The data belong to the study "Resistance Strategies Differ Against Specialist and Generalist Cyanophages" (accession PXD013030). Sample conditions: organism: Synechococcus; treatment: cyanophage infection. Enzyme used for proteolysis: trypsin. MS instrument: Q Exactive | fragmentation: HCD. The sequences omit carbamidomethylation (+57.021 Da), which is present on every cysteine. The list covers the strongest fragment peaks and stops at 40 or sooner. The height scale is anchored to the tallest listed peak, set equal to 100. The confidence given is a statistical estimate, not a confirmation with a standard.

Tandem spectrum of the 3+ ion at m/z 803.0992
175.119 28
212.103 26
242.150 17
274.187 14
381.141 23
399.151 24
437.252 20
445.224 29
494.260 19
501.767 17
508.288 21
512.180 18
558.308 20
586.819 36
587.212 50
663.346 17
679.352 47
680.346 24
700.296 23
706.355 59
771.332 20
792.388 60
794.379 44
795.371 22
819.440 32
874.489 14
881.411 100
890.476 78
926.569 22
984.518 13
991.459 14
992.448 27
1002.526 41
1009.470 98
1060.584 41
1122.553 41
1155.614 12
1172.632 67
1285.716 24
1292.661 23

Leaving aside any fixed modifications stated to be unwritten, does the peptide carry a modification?
Negative.

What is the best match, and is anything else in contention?
NPSPPAVEPLLGLLQSDGNAYVR - 85%

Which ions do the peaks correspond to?
y1 (175.12); b2 (212.10); LQ internal (242.15); y2 (274.19); y3 (437.25); PPAVE internal (494.26); y4 (508.29); b7 (663.35); y6 (679.35); b8 (792.39); y7 (794.38); y8 (881.41); b10-H2O (984.52); y9-H2O (991.46); y9-NH3 (992.45); b10 (1002.53); y9 (1009.47); y10 (1122.55); b12-NH3 (1155.61); b12 (1172.63); b13 (1285.72); y12 (1292.66)

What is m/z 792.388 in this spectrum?
m/z 792.388 corresponds to b8, i.e. the first 8 residues (NPSPPAVE), charge 1+.